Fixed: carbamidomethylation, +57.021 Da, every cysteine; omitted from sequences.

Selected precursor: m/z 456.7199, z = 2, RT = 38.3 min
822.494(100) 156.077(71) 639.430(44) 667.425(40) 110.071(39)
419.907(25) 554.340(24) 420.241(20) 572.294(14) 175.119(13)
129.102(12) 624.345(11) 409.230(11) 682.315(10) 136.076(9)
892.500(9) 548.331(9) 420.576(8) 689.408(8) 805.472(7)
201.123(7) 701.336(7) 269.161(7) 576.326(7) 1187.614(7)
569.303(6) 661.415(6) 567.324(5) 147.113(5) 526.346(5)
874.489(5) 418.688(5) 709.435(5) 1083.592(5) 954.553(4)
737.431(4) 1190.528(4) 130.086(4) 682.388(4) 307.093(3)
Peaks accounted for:
y1	175.119
y3	409.230
y4	572.294
y5	701.336
immonium H	110.071
immonium Y	136.076
Interpretation: NPEYPHR - 70%

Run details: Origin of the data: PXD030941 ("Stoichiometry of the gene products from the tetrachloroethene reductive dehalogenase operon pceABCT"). The peptides result from digestion with trypsin. The mass spectrometer used for acquisition was Orbitrap Exploris 480.